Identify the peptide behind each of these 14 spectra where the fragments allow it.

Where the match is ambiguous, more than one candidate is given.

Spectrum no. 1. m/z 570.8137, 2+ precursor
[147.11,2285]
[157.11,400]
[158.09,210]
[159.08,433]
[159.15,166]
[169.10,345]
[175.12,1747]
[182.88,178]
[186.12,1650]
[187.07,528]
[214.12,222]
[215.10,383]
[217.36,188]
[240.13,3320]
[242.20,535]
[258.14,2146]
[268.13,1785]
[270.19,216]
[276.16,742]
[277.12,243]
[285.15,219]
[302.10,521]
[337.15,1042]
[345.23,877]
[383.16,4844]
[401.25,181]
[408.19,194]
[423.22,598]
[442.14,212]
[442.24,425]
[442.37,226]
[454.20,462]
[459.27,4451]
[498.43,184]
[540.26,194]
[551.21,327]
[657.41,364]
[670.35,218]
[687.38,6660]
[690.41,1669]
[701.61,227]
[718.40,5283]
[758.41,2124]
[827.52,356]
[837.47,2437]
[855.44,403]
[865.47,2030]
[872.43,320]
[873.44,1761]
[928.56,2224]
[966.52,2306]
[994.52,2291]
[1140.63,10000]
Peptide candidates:
#1 RIPFGFFEK, probability 98%
Error: +0.1 ppm; Matched intensity: 44%
Peaks accounted for: y1+ = 147.11, a2+ = 242.20, y2-H2O+ = 258.14, b2+ = 270.19, y2+ = 276.16, y3+ = 423.22, a6+ = 690.41, b6+ = 718.40, a7+ = 837.47, b7+ = 865.47, y8-H2O+ = 966.52, b8+ = 994.52, p+ = 1140.63

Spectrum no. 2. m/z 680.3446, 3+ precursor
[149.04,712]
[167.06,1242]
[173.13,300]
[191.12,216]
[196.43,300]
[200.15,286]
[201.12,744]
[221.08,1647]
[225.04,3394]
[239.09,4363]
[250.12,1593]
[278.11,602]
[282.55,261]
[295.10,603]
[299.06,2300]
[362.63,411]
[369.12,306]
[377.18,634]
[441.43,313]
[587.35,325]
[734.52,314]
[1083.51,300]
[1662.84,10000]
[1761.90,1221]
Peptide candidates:
#1 NYVPVTREELQDYVSAR, probability 60%
Peaks accounted for: internal VT-CO = 173.13, internal VT = 201.12, a2+ = 250.12, b2+ = 278.11, b3+ = 377.18, y14+ = 1662.84, y15+ = 1761.90

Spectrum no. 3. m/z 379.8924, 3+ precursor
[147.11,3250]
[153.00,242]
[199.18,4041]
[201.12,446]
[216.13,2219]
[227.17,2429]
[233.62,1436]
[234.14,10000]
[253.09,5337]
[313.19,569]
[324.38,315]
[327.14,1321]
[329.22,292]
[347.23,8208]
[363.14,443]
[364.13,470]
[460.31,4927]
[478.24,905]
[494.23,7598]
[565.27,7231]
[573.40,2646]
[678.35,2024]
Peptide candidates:
#1 DHQLALLLSK, probability 99%
Error: +0.0 ppm; Matched intensity: 94%
Peaks accounted for: y1+ = 147.11, internal LL-CO = 199.18, internal LS = 201.12, y2-H2O+ = 216.13, internal LL = 227.17, y2+ = 234.14, b2+ = 253.09, internal QLA = 313.19, y3-H2O+ = 329.22, y3+ = 347.23, b3-H2O+ = 363.14, b3-NH3+ = 364.13, y4+ = 460.31, b4+ = 494.23, b5+ = 565.27, y5+ = 573.40, b6+ = 678.35

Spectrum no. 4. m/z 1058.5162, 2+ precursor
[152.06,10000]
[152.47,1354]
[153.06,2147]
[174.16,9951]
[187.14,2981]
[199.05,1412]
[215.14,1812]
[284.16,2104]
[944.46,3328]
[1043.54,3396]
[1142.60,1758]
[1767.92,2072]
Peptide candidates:
#1 TLSVDDDDIVVIEDQNTPK, probability 60%
Peaks accounted for: a2+ = 187.14, b2+ = 215.14, b3-H2O+ = 284.16, y8+ = 944.46, y9+ = 1043.54, y10+ = 1142.60

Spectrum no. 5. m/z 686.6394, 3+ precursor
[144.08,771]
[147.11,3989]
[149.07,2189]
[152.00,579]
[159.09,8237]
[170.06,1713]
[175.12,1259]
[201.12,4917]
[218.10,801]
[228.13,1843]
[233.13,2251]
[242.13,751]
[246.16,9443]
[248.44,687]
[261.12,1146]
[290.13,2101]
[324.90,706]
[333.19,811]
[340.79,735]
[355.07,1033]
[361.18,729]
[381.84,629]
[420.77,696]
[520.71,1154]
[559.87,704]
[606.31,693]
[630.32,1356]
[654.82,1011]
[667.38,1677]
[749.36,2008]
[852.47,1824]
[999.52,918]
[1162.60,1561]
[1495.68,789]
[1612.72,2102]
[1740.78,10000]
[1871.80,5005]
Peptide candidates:
#1 WMQDFERFDEALEDAR, probability 90%
Error: +0.7 ppm; Matched intensity: 52%
Peaks accounted for: imm. W = 159.09, y1+ = 175.12, y2+ = 246.16, a2+ = 290.13, y3+ = 361.18, y12++ = 749.36, y13+ = 1612.72, y14+ = 1740.78, y15+ = 1871.80

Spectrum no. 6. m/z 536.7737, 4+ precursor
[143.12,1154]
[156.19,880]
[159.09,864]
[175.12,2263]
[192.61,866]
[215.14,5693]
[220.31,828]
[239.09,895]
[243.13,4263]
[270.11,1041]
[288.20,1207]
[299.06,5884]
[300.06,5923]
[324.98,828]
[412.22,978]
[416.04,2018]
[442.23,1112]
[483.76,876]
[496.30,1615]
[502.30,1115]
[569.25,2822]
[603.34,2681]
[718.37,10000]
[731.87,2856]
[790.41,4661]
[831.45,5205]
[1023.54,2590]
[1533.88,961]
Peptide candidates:
#1 HTVC(+57.02)ALPGDGIGPEMIAHIR, probability 90%
Error: -0.5 ppm; Matched intensity: 20%
Peaks accounted for: y1+ = 175.12, y2+ = 288.20, y8++ = 483.76, y4+ = 496.30, b5+ = 569.25, y14++ = 731.87, y9+ = 1023.54

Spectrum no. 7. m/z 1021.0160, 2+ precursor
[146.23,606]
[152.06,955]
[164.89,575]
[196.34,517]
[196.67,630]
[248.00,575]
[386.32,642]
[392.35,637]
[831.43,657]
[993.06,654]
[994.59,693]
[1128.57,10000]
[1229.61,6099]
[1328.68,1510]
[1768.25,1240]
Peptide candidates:
#1 GGLNEELVTPEAGPWSSVAK, probability 60%
Peaks accounted for: y8+ = 831.43, y11+ = 1128.57, y12+ = 1229.61, y13+ = 1328.68

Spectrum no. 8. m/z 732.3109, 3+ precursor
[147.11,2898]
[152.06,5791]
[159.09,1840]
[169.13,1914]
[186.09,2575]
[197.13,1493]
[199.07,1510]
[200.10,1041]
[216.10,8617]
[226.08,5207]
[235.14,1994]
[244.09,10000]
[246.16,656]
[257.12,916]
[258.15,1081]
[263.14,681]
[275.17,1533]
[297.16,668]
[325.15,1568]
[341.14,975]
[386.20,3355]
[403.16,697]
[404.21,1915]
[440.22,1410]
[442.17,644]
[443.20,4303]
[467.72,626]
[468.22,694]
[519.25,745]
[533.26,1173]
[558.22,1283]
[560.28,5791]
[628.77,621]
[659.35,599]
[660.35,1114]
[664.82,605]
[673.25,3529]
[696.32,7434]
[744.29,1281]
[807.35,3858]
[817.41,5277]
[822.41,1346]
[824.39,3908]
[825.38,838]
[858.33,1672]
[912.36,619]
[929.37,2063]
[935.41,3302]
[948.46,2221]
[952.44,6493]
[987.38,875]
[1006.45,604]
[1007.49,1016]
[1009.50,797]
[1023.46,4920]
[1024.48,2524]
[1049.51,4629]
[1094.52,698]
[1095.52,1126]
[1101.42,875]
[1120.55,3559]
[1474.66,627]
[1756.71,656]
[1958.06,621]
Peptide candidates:
#1 NEPVMDDDANAAQQYEEQK, probability 99%
Error: -0.5 ppm; Matched intensity: 61%
Peaks accounted for: y1+ = 147.11, internal PV-CO = 169.13, internal AN = 186.09, internal PV = 197.13, internal AQ = 200.10, a2+ = 216.10, b2-H2O+ = 226.08, b2+ = 244.09, internal QQ = 257.12, y2-NH3+ = 258.15, y2+ = 275.17, b3+ = 341.14, y3-H2O+ = 386.20, y3+ = 404.21, b4+ = 440.22, internal PVMD = 443.20, y7-H2O++ = 467.72, y7-H2O++ isotope = 468.22, y4+ = 533.26, internal PVMDD = 558.22, internal PVMDDD = 673.25, y5+ = 696.32, y6-NH3+ = 807.35, y6+ = 824.39, y7-NH3+ = 935.41, y7+ = 952.44, b9+ = 987.38, y8-NH3+ = 1006.45, y8+ = 1023.46, y9+ = 1094.52, b10+ = 1101.42

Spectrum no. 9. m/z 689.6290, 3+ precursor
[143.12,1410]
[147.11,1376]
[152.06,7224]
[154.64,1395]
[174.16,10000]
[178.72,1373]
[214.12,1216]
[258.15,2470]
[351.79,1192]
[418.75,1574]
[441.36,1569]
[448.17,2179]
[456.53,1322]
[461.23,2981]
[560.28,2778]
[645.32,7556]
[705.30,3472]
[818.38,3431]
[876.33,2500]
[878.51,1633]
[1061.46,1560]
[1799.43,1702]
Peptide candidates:
#1 KDEEGSDDIEMLEDGEQK, probability 90%
Error: +0.9 ppm; Matched intensity: 29%
Peaks accounted for: y1+ = 147.11, y2-NH3+ = 258.15, y4+ = 461.23, y6+ = 705.30, y7+ = 818.38, b8+ = 876.33, y9-NH3+ = 1061.46

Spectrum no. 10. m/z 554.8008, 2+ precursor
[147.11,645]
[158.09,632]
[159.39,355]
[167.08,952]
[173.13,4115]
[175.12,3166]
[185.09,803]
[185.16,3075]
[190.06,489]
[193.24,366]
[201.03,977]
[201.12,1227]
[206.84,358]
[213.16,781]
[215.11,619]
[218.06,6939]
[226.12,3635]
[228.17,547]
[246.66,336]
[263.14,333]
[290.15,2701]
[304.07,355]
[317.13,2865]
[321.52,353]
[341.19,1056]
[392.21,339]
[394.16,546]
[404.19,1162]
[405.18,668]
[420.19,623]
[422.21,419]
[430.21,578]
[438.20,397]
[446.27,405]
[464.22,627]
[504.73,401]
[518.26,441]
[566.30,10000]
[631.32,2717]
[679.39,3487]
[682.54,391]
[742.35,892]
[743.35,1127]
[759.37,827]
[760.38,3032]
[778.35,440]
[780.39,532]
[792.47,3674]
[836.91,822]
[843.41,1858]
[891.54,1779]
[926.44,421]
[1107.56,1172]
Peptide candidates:
#1 GC(+57.02)VLLPQGHK, probability 99%
Error: +1.0 ppm; Matched intensity: 51%
Peaks accounted for: y1+ = 147.11, internal VL-CO = 185.16, a2+ = 190.06, internal VL = 213.16, b2+ = 218.06, internal PQ = 226.12, b3+ = 317.13, y3+ = 341.19, b4+ = 430.21, y8++ = 446.27, y5+ = 566.30, y6+ = 679.39, y7+ = 792.47, y8+ = 891.54

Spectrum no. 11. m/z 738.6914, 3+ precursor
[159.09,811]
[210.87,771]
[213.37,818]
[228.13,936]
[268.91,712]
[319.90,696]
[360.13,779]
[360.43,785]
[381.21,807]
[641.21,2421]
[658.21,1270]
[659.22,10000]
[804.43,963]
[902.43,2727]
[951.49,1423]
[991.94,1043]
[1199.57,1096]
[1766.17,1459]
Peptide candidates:
#1 TPIAEFNEIMSQC(+57.02)QALFSK, probability 60%
Peaks accounted for: y3+ = 381.21, b8+ = 902.43, y10+ = 1199.57

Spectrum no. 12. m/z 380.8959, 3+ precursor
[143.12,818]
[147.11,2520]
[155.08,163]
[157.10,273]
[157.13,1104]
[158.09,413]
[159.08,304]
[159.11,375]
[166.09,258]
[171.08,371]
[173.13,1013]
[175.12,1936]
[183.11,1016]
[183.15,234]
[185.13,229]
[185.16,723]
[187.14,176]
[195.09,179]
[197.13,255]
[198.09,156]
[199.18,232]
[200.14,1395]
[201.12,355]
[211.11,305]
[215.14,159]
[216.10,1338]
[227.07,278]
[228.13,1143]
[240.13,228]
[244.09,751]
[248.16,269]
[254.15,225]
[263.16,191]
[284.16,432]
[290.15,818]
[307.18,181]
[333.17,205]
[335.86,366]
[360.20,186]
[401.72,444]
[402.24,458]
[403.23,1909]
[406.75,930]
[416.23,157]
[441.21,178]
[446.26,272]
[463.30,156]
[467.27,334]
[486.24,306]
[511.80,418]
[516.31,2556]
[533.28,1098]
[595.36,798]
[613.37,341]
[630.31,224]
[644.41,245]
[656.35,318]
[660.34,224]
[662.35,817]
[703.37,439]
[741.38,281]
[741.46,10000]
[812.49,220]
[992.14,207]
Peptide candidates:
#1 TNLAPIRVEK, probability 99%
Error: -0.3 ppm; Matched intensity: 37%
Peaks accounted for: y1+ = 147.11, b2-H2O+ = 198.09, b2+ = 216.10, y7++ = 406.75, y8++ = 463.30, y9-NH3++ = 511.80, internal PIRVE = 595.36, y5+ = 644.41, y6+ = 741.46, y7+ = 812.49

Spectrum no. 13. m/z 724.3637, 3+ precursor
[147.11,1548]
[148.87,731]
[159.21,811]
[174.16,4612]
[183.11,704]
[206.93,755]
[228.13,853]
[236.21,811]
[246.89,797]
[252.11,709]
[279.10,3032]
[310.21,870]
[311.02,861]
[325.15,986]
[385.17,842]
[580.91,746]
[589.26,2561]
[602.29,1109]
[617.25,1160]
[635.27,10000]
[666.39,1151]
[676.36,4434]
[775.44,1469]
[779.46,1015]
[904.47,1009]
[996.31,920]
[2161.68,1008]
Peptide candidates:
#1 QVEPIVIDDEEEVNSSLQK, probability 90%
Error: +2.4 ppm; Matched intensity: 27%
Peaks accounted for: y1+ = 147.11, b2+ = 228.13, internal PIV = 310.21, b6+ = 666.39, y6+ = 676.36, y7+ = 775.44, b7+ = 779.46, y8+ = 904.47

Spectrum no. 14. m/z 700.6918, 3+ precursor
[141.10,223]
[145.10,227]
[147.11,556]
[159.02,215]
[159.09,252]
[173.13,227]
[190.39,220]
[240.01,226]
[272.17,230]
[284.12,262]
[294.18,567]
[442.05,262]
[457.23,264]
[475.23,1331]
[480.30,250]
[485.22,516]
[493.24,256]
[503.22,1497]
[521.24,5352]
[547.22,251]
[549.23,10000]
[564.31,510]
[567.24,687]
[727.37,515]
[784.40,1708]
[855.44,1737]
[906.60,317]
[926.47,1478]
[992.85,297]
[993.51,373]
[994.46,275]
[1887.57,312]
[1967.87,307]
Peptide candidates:
#1 ATESITSNLASVAAGYGNVFK, probability 90%
Error: +0.0 ppm; Matched intensity: 24%
Peaks accounted for: a2+ = 145.10, y1+ = 147.11, b3-H2O+ = 284.12, y2+ = 294.18, y5+ = 564.31, y6+ = 727.37, y7+ = 784.40, y8+ = 855.44, y9+ = 926.47

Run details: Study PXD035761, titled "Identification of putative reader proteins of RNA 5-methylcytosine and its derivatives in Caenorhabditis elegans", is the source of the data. The sample material stems from Caenorhabditis elegans. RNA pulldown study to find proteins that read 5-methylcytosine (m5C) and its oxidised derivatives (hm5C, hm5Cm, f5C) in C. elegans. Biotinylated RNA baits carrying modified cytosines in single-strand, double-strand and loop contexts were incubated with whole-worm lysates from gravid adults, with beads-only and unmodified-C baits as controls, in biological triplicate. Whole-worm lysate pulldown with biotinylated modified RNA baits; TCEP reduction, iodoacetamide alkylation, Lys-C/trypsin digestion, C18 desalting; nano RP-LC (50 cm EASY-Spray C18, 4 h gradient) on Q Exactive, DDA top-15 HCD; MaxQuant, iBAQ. For digestion, trypsin was used. The experiment used Q Exactive as its mass spectrometer. Charge deconvolution was applied to those fragments whose charge was readable.